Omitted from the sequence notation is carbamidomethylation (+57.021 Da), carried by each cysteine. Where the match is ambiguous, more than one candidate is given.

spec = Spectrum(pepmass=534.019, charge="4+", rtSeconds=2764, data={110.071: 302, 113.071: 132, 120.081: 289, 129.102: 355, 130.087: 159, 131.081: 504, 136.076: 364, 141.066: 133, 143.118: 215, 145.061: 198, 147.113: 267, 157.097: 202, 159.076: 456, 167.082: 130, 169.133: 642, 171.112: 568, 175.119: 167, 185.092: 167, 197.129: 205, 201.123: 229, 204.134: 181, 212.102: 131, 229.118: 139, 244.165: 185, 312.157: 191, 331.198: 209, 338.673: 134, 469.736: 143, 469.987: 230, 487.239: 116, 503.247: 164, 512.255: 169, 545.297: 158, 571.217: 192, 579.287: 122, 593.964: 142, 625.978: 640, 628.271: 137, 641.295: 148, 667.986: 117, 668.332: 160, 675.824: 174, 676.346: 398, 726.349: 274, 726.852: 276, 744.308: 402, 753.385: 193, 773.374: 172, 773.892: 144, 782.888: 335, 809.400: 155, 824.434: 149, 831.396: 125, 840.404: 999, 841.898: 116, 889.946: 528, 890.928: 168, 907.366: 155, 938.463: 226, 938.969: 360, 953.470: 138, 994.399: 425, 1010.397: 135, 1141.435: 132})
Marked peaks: 147.11: y1, 244.17: y2, 331.20: y3, 503.25: y5, 753.39: y7, 675.82: y11^2, 726.35: y12^2, 782.89: y13^2, 840.40: y14^2, 889.95: y15^2, 938.46: y16^2, 625.98: y16^3, 469.74: y16^4, 171.11: b2, 129.10: y1-H2O, 130.09: y1-NH3, 157.10: y3-H2O^2, 773.89: y13-H2O^2, 831.40: y14-H2O^2, 143.12: a2, 145.06: int(GS), 167.08: int(SP-H2O), 169.13: int(PV-CO), 185.09: int(SP), 197.13: int(PV), 201.12: int(DL-CO), 229.12: int(DL), 312.16: int(PVD), 110.07: imm(H), 136.08: imm(Y), 469.99: y16^4 iso1, 726.85: y12^2 iso1, 938.97: y16^2 iso1
Best candidate: IGSPVDLTYRYDHLGDSPK
How sure: 99%
Modifications: none
Monoisotopic mass: 2132.0538 Da
Intensity explained: 61%
Bond coverage: 12 of 18
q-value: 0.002
Observed mass: 2132.047 Da
Specificity: one end was not made by the enzyme

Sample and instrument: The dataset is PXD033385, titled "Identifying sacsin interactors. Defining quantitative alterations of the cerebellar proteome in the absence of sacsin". Species in the dataset: Homo sapiens and Mus musculus. Conditions of this sample: strain: C57BL/6; material: cerebellum; genotype: wild type; extract: whole tissue lysate (8 M urea); method: Orbitrap Exploris 480. Proteins were subjected to digestion with trypsin. The peptide ions were fragmented by HCD.